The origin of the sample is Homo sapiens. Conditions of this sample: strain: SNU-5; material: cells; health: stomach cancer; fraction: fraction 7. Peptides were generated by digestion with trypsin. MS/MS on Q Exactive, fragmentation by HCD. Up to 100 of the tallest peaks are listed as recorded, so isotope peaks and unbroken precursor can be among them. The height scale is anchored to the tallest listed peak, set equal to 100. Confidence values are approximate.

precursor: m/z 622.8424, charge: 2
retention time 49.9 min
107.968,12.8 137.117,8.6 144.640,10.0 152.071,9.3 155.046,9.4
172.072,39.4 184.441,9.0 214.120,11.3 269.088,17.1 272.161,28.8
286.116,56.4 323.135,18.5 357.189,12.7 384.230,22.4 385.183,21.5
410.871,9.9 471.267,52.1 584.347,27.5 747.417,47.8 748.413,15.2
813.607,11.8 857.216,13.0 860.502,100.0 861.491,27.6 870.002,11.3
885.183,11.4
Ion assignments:
384.230,y3 +TQK[Label:13C(6)15N(2)]
471.267,y4 +S
584.347,y5 +I
747.417,y6 +Y
860.502,y7 +L
172.072,b2 +GN
286.116,b3 +N
385.183,b4 +V
137.117,y1-H2O
155.046,b2-NH3
269.088,b3-NH3
357.189,a4
214.120,int(NV)
Plausible peptides:
- GNNVLYISTQK[Label:13C(6)15N(2)] | 99%
Elemental formula: C48[13C]6H89N13[15N]2O18; Share of listed intensity explained: 69%; Bond coverage: 7 of 10; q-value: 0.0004; Source protein: U6 snRNA-associated Sm-like protein LSm6 (LSM6, P62312); Protein positions: 67-77; Neutral mass: 1243.670 Da; Order taken from the database: G1-N2, T9-K11